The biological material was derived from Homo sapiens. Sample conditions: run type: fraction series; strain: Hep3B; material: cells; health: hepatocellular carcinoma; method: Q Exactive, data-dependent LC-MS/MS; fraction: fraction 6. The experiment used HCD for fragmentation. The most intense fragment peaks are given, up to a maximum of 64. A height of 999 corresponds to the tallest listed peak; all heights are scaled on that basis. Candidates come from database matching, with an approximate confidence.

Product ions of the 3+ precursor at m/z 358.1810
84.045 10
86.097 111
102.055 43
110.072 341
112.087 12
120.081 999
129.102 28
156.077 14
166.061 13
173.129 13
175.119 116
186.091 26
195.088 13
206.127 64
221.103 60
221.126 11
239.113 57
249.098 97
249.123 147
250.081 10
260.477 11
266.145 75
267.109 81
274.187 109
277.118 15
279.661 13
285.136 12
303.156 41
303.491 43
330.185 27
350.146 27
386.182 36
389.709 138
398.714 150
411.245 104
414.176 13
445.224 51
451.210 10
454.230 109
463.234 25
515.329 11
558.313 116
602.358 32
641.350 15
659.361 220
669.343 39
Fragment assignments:
ion	m/z
y1 +R	175.119
y2 +V	274.187
y3 +H	411.245
y3^2	206.127
y4 +F	558.313
y4^2	279.661
y5 +T	659.361
y5^2	330.185
y6^2 +H	398.714
y6^3	266.145
y7^2 +E	463.234
b2 +FE	277.118
b3 +H	414.176
y5-H2O	641.350
y6-H2O^2	389.709
y7-H2O^2	454.230
a2	249.123
a3	386.182
HT-H2O internal	221.103
HT internal	239.113
EH-H2O internal	249.098
EH internal	267.109
FH internal	285.136
E-H2O immonium	84.045
E immonium	102.055
H immonium	110.072
R-NH3 immonium	112.087
F immonium	120.081
Proposed peptide: FEHTFHVR
Posterior probability: 99%
Formula: C50H69N15O12 | Calculated mass: 1071.5250 Da | Mass error: -3.6 ppm | Bond coverage: 7 of 7 | From protein: Glycine--tRNA ligase (GARS1, P41250) | Position in protein: 589-596 | Measured neutral mass: 1071.521 Da